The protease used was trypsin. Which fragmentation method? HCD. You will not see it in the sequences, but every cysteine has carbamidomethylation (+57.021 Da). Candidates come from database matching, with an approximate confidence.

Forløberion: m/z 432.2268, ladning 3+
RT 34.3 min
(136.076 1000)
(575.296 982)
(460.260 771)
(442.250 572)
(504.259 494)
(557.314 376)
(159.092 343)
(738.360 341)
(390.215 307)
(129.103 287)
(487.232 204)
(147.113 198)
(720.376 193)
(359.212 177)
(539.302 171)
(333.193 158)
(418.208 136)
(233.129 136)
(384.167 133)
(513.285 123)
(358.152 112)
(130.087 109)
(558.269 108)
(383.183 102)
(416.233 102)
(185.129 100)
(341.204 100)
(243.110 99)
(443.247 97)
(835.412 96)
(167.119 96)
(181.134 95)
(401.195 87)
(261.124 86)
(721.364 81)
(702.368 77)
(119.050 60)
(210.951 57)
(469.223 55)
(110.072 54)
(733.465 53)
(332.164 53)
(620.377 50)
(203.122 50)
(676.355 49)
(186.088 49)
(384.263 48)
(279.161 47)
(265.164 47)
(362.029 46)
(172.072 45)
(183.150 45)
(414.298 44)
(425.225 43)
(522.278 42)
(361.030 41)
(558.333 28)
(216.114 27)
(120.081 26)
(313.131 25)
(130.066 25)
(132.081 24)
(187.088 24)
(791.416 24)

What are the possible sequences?
KMVTPYANGWK (prob. 99%)

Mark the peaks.
136.076 imm Y, 575.296 y5, 460.260 b4, 442.250 b4-H2O, 504.259 y4, 557.314 b5, 159.092 imm W, 738.360 y6, 390.215 y3, 129.103 y1-H2O, 487.232 y4-NH3, 147.113 y1, 720.376 b6, 359.212 b3, 539.302 b5-H2O, 333.193 y2, 418.208 y7²⁺, 233.129 int. PY-CO, 358.152 int. NGW, 130.087 y1-NH3, 558.269 y5-NH3, 341.204 b3-H2O, 243.110 int. ANG, 835.412 y7, 261.124 int. PY, 702.368 b6-H2O, 332.164 int. MVT, 186.088 int. AN, 279.161 b5²⁺, 172.072 int. NG, 791.416 b7

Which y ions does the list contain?
y1, y2, y3, y4, y5, y6 and y7.

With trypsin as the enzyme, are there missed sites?
Yes: after K1 (1 in all).